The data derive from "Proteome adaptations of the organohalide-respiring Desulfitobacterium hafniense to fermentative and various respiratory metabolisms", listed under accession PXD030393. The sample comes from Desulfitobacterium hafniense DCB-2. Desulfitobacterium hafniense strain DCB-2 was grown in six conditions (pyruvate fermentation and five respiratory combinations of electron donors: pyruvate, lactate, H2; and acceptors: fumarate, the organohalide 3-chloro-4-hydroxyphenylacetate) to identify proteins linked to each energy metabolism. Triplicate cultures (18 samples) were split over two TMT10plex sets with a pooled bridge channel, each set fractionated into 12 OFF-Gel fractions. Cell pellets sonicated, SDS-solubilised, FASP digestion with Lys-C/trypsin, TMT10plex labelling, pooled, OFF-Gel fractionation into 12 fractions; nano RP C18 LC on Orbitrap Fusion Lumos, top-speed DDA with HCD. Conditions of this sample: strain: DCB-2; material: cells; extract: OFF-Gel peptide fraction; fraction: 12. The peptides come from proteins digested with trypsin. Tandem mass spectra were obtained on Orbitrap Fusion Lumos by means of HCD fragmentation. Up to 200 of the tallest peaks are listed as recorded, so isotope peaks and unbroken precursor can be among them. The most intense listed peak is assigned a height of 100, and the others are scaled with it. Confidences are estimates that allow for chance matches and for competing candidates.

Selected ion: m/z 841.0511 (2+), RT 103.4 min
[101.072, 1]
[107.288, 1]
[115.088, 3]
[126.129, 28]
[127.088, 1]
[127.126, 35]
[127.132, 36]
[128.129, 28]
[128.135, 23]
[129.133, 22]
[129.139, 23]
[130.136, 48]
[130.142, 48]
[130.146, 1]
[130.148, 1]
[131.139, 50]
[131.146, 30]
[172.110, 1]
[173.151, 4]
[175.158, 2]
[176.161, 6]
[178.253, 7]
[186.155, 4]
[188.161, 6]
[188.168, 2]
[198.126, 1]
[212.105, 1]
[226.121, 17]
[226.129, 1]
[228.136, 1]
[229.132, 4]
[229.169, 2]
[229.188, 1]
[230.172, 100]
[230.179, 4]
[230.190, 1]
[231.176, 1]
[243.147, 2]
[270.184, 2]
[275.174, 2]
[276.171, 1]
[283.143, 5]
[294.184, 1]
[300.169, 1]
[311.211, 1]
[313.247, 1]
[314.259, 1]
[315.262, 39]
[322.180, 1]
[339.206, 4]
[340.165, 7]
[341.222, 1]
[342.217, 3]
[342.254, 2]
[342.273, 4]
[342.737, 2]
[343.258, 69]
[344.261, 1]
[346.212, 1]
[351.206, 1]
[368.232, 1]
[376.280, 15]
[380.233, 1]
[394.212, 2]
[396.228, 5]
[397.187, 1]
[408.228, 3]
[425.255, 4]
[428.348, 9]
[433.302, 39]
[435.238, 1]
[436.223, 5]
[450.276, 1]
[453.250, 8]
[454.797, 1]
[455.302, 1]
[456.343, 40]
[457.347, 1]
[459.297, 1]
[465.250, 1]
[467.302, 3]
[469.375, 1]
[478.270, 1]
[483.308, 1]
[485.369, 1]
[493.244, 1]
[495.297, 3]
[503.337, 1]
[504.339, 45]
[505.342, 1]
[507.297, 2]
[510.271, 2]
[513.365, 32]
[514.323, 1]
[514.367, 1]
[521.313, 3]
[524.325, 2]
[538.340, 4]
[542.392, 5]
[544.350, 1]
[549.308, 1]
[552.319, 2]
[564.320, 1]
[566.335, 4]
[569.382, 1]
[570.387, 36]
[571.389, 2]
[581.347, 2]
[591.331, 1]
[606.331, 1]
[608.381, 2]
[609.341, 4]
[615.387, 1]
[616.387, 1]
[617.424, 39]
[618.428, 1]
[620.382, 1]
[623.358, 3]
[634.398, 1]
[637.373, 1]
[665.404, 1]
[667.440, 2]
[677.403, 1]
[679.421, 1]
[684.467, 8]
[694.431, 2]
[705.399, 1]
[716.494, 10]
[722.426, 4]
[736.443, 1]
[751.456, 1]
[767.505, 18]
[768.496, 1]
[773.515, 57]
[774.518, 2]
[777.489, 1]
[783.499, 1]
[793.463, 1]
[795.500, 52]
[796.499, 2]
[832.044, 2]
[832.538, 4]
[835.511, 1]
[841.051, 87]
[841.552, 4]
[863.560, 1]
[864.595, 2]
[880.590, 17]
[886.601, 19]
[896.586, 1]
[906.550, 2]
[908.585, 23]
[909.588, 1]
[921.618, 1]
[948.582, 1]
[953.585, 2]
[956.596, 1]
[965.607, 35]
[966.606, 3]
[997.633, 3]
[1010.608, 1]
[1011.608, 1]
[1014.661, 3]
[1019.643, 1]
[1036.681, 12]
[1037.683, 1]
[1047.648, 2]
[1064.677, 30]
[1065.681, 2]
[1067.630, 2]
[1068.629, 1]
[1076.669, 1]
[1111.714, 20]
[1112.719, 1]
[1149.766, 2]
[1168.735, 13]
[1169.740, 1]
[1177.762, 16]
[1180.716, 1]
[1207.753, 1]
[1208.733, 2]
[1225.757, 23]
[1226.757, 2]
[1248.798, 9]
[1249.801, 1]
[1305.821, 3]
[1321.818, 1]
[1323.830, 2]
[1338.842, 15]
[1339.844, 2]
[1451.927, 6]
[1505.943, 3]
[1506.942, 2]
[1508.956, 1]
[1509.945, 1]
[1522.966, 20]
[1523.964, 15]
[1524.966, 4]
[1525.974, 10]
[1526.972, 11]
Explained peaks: [(376.280, "y1+"), (433.302, "y2+"), (504.339, "y3+"), (617.424, "y4+"), (716.494, "y5+"), (773.515, "y6+"), (886.601, "y7+"), (1014.661, "y8+"), (1111.714, "y9+"), (1168.735, "y10+"), (1225.757, "y11+"), (1338.842, "y12+"), (343.258, "b1+"), (456.343, "b2+"), (513.365, "b3+"), (570.387, "b4+"), (667.440, "b5+"), (795.500, "b6+"), (908.585, "b7+"), (965.607, "b8+"), (1064.677, "b9+"), (1177.762, "b10+"), (1248.798, "b11+"), (1305.821, "b12+"), (997.633, "y8-NH3+"), (1208.733, "y11-NH3+"), (1321.818, "y12-NH3+"), (777.489, "b6-H2O+"), (948.582, "b8-NH3+"), (1047.648, "b9-NH3+"), (315.262, "a1+"), (428.348, "a2+"), (485.369, "a3+"), (542.392, "a4+"), (767.505, "a6+"), (880.590, "a7+"), (1036.681, "a9+"), (1149.766, "a10+"), (832.044, "precursor-H2O++"), (832.538, "precursor-NH3++"), (841.051, "precursor++"), (198.126, "internal PQ-CO"), (212.105, "internal GGP"), (226.121, "internal PQ"), (228.136, "internal LGG"), (270.184, "internal IGV"), (283.143, "internal GPQ"), (339.206, "internal PQI"), (340.165, "internal GGPQ"), (341.222, "internal GVIA"), (396.228, "internal GPQI"), (495.297, "internal PQIGV"), (608.381, "internal PQIGVI"), (101.072, "immonium Q"), (230.172, "tag ion"), (126.129, "tag reporter"), (127.126, "tag reporter"), (127.132, "tag reporter"), (128.129, "tag reporter"), (128.135, "tag reporter"), (129.133, "tag reporter"), (129.139, "tag reporter"), (130.136, "tag reporter"), (130.142, "tag reporter"), (130.146, "tag reporter"), (130.148, "tag reporter"), (131.139, "tag reporter"), (131.146, "tag reporter"), (231.176, "tag ion isotope"), (344.261, "b1+ isotope"), (457.347, "b2+ isotope"), (505.342, "y3+ isotope"), (514.367, "b3+ isotope"), (571.389, "b4+ isotope"), (618.428, "y4+ isotope"), (774.518, "y6+ isotope"), (796.499, "b6+ isotope"), (841.552, "precursor++ isotope"), (909.588, "b7+ isotope"), (966.606, "b8+ isotope"), (1037.683, "a9+ isotope"), (1065.681, "b9+ isotope"), (1112.719, "y9+ isotope"), (1169.740, "y10+ isotope"), (1226.757, "y11+ isotope"), (1249.801, "b11+ isotope"), (1339.844, "y12+ isotope")]
First choice: (tmt)-LLGGPQIGVIAGK(tmt) (confidence 99%)
Molecular formula: C72[13C]8H139N17[15N]2O19
Calculated monoisotopic mass: 1680.0704 Da
Precursor error: +10.3 ppm
Precursor neutral mass: 1680.088 Da
Residues the ladder does not order: none